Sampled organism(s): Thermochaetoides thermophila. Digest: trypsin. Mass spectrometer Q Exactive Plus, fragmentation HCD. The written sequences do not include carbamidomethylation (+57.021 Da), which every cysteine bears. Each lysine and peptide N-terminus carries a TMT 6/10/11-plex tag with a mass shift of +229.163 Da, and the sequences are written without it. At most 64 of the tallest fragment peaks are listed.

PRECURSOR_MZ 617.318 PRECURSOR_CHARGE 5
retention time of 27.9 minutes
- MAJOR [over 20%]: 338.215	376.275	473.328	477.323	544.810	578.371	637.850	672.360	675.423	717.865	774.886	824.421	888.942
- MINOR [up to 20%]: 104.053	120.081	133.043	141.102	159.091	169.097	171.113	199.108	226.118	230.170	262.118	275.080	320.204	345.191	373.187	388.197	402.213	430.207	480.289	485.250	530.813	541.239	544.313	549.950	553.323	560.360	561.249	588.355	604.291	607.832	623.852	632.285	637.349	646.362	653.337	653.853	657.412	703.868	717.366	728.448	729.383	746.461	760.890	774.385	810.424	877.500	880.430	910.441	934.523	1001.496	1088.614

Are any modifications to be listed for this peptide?
No.

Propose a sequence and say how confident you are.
{"KEWGEWCNVEPAGFGMAPTTK": 0.99}

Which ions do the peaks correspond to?
y(1): 376.275
y(2): 477.323
y(3): 578.371
y(4): 675.423
y(4)++: 338.215
y(5): 746.461
y(6): 877.500
y(7): 934.523
y(11)++: 653.853
b(4)++: 480.289
b(5): 1088.614
b(5)++: 544.810
b(6)++: 637.850
b(7)++: 717.865
b(8)++: 774.886
b(9)++: 824.421
b(10)++: 888.942
b(13)++: 1001.496
y(3)-H2O: 560.360
y(4)-H2O: 657.412
y(5)-H2O: 728.448
b(10)-NH3++: 880.430
internal PA-CO: 141.102
internal PA: 169.097
internal PT-CO: 171.113
internal PT: 199.108
internal PAG: 226.118
internal GFG: 262.118
internal CN: 275.080
internal PAGF: 373.187
internal PAGFG: 430.207
internal PAGFGM: 561.249
immonium M: 104.053
immonium F: 120.081
immonium C(cam): 133.043
immonium W: 159.091
tag ion: 230.170